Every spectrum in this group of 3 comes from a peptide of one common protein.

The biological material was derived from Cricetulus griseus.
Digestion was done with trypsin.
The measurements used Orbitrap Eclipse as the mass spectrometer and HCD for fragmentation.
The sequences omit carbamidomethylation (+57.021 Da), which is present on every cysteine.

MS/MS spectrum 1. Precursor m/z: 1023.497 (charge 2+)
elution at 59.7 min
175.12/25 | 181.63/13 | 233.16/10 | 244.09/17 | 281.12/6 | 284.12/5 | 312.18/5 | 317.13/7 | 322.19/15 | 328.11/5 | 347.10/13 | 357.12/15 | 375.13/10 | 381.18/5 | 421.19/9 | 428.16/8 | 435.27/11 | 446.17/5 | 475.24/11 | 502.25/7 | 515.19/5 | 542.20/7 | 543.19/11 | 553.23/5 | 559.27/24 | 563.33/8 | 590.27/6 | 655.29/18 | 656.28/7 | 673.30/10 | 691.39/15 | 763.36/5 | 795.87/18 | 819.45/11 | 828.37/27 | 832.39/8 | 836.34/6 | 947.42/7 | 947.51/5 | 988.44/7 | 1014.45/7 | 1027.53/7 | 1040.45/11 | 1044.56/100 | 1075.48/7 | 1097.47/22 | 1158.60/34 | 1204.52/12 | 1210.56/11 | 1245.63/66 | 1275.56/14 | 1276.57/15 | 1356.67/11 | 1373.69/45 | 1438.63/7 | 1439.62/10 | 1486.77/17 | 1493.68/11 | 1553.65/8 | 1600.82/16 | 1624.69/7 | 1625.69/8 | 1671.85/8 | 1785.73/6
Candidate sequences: {"ENMANLQSNPQQQQLFR": "confident"}
Fragment assignments:
175.12 y1
244.09 b2
317.13 internal NMA
322.19 y2
357.12 b3-H2O
375.13 b3
428.16 b4-H2O
435.27 y3
446.17 b4
542.20 b5-H2O
543.19 b5-NH3
563.33 y4
655.29 b6-H2O
656.28 b6-NH3
673.30 b6
691.39 y5
819.45 y6
947.51 y7
1027.53 y8-NH3
1044.56 y8
1158.60 y9
1245.63 y10
1356.67 y11-NH3
1373.69 y11
1486.77 y12
1600.82 y13
1671.85 y14

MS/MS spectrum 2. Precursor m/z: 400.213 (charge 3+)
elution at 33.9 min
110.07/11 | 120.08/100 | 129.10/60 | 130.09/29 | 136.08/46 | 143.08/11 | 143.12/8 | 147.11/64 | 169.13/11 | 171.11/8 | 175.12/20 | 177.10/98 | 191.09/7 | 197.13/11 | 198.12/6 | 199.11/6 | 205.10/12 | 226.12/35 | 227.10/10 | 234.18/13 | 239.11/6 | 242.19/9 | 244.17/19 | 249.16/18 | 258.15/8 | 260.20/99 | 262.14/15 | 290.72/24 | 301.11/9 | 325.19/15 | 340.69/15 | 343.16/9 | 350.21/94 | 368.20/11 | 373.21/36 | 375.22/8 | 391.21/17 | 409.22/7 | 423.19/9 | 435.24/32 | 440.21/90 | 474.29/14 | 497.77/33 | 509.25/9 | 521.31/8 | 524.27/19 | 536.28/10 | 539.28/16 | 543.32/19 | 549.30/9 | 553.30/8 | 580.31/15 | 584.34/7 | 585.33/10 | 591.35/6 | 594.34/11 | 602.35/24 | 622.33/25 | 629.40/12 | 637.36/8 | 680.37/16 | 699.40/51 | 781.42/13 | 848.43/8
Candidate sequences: {"GFGGVTHGLPEK": "confident"}
Fragment assignments:
110.07 Imm-H
120.08 Imm-F
129.10 y1-H2O
130.09 y1-NH3
147.11 y1
177.10 a2
205.10 b2
258.15 y2-H2O
340.69 y6^2+
373.21 y3
391.21 y7^2+
409.22 internal THGL
497.77 y10^2+
543.32 y5
680.37 y6
781.42 y7
Likely interfering peptide: VPQVDIK/2 at m/z 399.74, with b2 197.13, y2 260.20, b3 325.19, y3 375.22, y4 474.29, b5 539.28, y5 602.35, y6 699.40

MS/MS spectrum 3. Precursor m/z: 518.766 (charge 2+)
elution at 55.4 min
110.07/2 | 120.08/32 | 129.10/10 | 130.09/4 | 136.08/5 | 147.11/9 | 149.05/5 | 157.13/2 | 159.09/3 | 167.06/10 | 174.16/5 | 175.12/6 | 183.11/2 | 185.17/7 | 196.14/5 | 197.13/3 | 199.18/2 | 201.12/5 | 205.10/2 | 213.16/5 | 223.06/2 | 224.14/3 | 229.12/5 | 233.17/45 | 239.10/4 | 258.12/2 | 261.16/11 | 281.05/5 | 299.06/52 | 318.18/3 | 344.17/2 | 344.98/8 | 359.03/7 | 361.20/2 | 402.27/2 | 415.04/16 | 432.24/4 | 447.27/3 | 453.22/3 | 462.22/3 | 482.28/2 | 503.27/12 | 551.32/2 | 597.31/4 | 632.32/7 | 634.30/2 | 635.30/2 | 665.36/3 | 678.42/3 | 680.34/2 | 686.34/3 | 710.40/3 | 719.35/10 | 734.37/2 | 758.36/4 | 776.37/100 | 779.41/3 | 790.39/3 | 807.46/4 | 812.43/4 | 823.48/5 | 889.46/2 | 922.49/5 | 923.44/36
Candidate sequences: {"IFGSEAAWR": "confident"}
Fragment assignments:
120.08 Imm-F
159.09 Imm-W
175.12 y1
205.10 internal FG
233.17 a2
258.12 internal AW
261.16 b2
318.18 b3
344.17 y2-NH3
361.20 y2
432.24 y3
453.22 y8-H2O^2+
462.22 y8^2+
503.27 y4
632.32 y5
719.35 y6
758.36 y7-H2O
776.37 y7
923.44 y8
Likely interfering peptide: LDEYIAIAK/2 at m/z 518.29, with y1 147.11, b2 229.12, y4 402.27, y6 678.42, y7 807.46, y8 922.49

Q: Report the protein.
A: Very long-chain specific acyl-CoA dehydrogenase, mitochondrial (Acadvl, G3GYA2).

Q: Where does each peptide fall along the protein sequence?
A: GFGGVTHGLPEK (284-295), IFGSEAAWR (417-425), ENMANLQSNPQQQQLFR (613-629).

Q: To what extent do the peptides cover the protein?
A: 38/652 residues (6%).